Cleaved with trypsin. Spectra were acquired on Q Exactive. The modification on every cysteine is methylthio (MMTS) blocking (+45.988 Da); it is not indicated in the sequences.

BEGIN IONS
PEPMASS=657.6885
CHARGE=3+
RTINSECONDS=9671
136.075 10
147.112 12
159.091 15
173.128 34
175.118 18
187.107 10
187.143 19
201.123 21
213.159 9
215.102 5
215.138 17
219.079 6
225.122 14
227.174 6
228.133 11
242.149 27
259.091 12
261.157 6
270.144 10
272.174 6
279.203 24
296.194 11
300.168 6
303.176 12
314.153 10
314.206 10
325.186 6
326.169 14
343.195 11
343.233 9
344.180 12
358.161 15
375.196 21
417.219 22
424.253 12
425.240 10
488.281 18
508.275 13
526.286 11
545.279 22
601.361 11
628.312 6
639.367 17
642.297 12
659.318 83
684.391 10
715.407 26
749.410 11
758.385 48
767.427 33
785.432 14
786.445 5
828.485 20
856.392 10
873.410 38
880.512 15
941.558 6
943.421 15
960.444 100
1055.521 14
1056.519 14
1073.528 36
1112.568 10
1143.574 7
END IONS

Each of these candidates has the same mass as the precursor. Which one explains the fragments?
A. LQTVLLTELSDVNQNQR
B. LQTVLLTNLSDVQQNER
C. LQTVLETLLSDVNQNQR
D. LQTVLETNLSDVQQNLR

C; LQTVLETLLSDVNQNQR.

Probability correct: 99%
Assignments:
173.128: internal TV-CO
175.118: y1
187.107: internal DV-CO
187.143: internal TL-CO
201.123: internal TV
213.159: internal VL
215.102: internal DV
215.138: internal TL
225.122: b2-NH3
227.174: internal LL
242.149: b2
296.194: internal TVL-H2O
303.176: y2
314.206: internal TVL
325.186: b3-H2O
326.169: b3-NH3
343.195: b3
344.180: internal LET
417.219: y3
424.253: b4-H2O
425.240: b4-NH3
545.279: y4
642.297: y5-NH3
659.318: y5
684.391: b6
758.385: y6
767.427: b7-H2O
785.432: b7
856.392: y7-NH3
873.410: y7
880.512: b8-H2O
943.421: y8-NH3
960.444: y8
1055.521: y9-H2O
1056.519: y9-H2O M+1
1073.528: y9